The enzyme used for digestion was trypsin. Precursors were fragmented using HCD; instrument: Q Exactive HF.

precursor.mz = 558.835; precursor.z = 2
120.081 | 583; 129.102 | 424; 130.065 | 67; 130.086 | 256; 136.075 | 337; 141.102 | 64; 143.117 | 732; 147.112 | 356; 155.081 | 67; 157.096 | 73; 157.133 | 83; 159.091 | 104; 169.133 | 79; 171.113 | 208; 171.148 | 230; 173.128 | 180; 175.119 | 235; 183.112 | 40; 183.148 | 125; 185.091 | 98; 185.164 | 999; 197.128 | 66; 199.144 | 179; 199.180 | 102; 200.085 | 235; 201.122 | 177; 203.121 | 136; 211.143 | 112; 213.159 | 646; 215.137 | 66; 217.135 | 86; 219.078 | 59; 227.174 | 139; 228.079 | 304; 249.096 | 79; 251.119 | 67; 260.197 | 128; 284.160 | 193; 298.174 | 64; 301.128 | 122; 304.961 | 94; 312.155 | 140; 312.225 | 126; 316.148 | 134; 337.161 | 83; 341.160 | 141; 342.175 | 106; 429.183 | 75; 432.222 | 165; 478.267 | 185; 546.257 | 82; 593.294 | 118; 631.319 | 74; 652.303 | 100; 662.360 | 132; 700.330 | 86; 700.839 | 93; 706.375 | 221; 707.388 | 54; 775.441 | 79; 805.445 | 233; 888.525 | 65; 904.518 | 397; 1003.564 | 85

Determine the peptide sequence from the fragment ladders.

For the precursor at m/z 558.835 in charge state 2+, the neutral mass is 1115.655 Da.

y series, read from the C-terminus, starting from water plus a proton (19.018):
y1 147.112: +128.094 = K
y2 260.197: +113.085 = L/I
y4 478.267: +218.070 = a gap consistent with A + M(+15.99), or M + S
y5 593.294: +115.027 = D
y6 706.375: +113.081 = L/I
y7 805.445: +99.070 = V
y8 904.518: +99.073 = V
MH+ exceeds the last y ion by 212.14, corresponding to a gap consistent with L/I + V

Reading the b ions from the N-terminus, with a proton (1.007) as the start:
b2 213.159: +212.152 = a gap consistent with L/I + V
b3 312.225: +99.066 = V

These steps get as far as {212.152}VVLD{218.070}LK, leaving the gaps open. L stands for leucine or isoleucine, which have the same mass.

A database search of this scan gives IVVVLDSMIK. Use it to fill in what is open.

212.152: IV, 212.152 by calculation
218.070: SM, 218.073 by calculation
Total: 1115.662 Da calculated, 1115.655 Da from the precursor.

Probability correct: 0.99
Assignments:
* 147.112 = y1
* 260.197 = y2
* 478.267 = y4
* 593.294 = y5
* 706.375 = y6
* 805.445 = y7
* 904.518 = y8
* 213.159 = b2
* 312.225 = b3
* 129.102 = y1-H2O
* 130.086 = y1-NH3
* 185.164 = a2
* 316.148 = int LDS